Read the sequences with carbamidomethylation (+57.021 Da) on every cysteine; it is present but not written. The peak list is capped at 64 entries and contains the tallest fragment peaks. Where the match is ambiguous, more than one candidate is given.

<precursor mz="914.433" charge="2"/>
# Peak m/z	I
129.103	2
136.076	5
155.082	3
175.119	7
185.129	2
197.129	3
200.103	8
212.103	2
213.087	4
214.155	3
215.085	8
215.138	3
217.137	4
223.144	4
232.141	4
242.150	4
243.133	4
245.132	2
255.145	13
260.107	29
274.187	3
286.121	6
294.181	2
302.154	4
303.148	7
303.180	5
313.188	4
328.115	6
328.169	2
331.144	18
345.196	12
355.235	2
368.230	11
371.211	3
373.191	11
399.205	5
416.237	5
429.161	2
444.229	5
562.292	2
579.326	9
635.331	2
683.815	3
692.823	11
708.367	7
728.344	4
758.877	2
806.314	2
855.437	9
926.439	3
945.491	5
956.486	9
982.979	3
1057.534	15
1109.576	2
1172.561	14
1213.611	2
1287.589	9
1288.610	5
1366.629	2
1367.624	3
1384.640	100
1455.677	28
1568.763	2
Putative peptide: AGMIAPDDTTFEYLAGR (confidence 99%)
Modified residues: none; Molecular formula: C80H122N20O27S; Intensity explained: 69%; Cleavages seen: 13 of 16; Source protein: 3-isopropylmalate dehydratase large subunit (leuC, Q0RDK7)
Matched peaks:
* 175.119 = y_1
* 232.141 = y_2
* 303.180 = y_3
* 579.326 = y_5
* 708.367 = y_6
* 855.437 = y_7
* 956.486 = y_8
* 1057.534 = y_9
* 1172.561 = y_10
* 1287.589 = y_11
* 1384.640 = y_12
* 692.823 = y_12^2+
* 1455.677 = y_13
* 728.344 = y_13^2+
* 1568.763 = y_14
* 260.107 = b_3
* 373.191 = b_4
* 444.229 = b_5
* 1366.629 = y_12-H2O
* 1367.624 = y_12-NH3
* 683.815 = y_12-H2O^2+
* 345.196 = a_4
* 185.129 = int(IA)
* 213.087 = int(PD)
* 217.137 = int(MI-CO)
* 242.150 = int(LAG)
* 245.132 = int(MI)
* 302.154 = int(GMI)
* 328.115 = int(PDD)
* 429.161 = int(PDDT)
* 136.076 = Y immonium

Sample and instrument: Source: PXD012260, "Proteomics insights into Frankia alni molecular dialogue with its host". Material from Frankia alni ACN14a was analysed. The protease here was trypsin. Mass spectrometer: Q Exactive.